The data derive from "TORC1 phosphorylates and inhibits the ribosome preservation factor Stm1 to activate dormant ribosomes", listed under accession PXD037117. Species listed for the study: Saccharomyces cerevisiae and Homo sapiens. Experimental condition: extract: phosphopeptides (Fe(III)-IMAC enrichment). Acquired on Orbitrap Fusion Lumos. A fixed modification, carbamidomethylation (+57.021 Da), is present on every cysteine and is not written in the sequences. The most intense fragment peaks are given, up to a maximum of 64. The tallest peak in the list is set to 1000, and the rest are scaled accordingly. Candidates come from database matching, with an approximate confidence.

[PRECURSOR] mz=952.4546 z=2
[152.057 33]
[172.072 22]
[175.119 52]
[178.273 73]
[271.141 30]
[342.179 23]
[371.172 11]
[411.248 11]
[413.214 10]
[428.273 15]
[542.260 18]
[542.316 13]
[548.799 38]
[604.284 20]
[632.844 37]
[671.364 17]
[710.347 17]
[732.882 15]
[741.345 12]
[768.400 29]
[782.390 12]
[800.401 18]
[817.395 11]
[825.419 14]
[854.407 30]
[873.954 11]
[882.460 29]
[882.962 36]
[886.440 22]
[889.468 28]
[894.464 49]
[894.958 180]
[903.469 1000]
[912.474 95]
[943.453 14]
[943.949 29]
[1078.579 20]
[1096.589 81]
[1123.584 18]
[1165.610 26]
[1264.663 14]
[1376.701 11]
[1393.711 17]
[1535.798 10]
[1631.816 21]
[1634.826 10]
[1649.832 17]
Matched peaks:
  175.119 y1 +R
  428.273 y3 +PR
  542.316 y4 +N
  671.364 y5 +E
  800.401 y6 +E
  1096.589 y9 +PAK
  548.799 y9++
  817.395 y14++
  172.072 b2 +NG
  271.141 b3 +V
  342.179 b4 +A
  413.214 b5 +A
  542.260 b6 +E
  411.248 y3-NH3
  782.390 y6-H2O
  1078.579 y9-H2O
  1165.610 y10-H3PO4
  632.844 y11-H3PO4++
  1393.711 y12-H3PO4
  732.882 y13-H3PO4++
  1535.798 y14-H3PO4
  768.400 y14-H3PO4++
  886.440 y16-H2O++
  710.347 b8-H3PO4
  1631.816 b16-H3PO4
  903.469 prec-H3PO4++
  943.453 prec-H2O++
  943.949 prec-NH3++
Matches:
1. NGVAAEVS[Phospho]PAKEENPRR (very strong, 99%)
Chemical formula: C75H127N26O30P; Monoisotopic mass: 1902.8949 Da; Intensity explained: 70%; Cleavages seen: 11 of 16